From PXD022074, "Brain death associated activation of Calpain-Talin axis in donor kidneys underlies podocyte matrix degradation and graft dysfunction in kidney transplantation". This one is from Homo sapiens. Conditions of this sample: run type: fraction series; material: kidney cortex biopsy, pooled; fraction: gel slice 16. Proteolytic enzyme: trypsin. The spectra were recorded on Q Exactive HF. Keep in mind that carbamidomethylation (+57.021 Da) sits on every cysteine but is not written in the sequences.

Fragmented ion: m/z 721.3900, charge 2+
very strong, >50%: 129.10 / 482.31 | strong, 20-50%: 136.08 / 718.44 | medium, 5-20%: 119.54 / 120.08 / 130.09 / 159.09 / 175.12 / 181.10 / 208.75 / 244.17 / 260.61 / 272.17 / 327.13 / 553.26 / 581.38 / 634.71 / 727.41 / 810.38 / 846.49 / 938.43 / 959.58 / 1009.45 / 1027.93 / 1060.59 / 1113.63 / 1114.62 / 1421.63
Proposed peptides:
#1 MSYTLQHVPIPR: highly likely
PTMs: none
Formula: C65H104N18O17S
Theoretical neutral mass: 1440.7548 Da
Error: +7.4 ppm
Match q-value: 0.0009
From protein: Glycine N-acyltransferase (GLYAT, Q6IB77)
Protein positions: 275-286
Organism: Homo sapiens
Observed mass: 1440.765 Da
Residues the ladder does not order: M1-T4, P9-I10
Ion assignments: Imm-Y at 136.08 | y1 at 175.12 | y2 at 272.17 | y4 at 482.31 | y5 at 581.38 | y6 at 718.44 | y7 at 846.49 | y8 at 959.58